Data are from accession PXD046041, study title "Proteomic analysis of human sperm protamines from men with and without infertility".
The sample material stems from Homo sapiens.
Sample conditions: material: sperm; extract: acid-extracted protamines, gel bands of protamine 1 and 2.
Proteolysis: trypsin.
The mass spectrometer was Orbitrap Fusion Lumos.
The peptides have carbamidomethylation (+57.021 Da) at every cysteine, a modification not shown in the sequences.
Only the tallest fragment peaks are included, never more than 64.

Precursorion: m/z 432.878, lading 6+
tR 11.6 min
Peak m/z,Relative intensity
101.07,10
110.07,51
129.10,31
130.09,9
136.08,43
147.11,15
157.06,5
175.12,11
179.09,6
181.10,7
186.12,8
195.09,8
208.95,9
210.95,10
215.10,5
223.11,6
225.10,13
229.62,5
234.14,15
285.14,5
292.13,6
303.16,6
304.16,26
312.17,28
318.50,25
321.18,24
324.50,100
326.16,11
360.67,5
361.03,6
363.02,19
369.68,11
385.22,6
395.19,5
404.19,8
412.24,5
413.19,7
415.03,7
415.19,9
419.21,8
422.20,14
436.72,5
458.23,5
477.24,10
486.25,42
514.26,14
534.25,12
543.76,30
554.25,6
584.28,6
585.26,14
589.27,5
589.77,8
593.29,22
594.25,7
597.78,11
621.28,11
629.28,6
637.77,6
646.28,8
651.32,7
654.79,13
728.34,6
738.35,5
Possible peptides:
* NSHQNKGHYQNVVDVREEHSSK 0.90
PTMs: none | Calculated monoisotopic mass: 2591.2225 Da | Matched intensity: 63% | Protein's organism: Homo sapiens | Neutral mass: 2591.224 Da | Residues the ladder does not order: N1-Q10, R16-E18
Fragment assignments:
147.11: y1
234.14: y2
321.18: y3
458.23: y4
229.62: y4 2+
436.72: y7 2+
486.25: y8 2+
324.50: y8 3+
543.76: y9 2+
593.29: y10 2+
597.78: b10 2+
654.79: b11 2+
129.10: y1-H2O
130.09: y1-NH3
303.16: y3-H2O
285.14: y5-H2O 2+
477.24: y8-H2O 2+
584.28: y10-H2O 2+
225.10: b4-H2O 2+
589.27: b10-NH3 2+
646.28: b11-NH3 2+
186.12: internal KG
195.09: internal GH
215.10: internal VD
292.13: internal YQ
385.22: internal VRE
415.19: internal REE
514.26: internal VREE
101.07: immonium Q
110.07: immonium H
136.08: immonium Y
589.77: b10-NH3 2+ 13C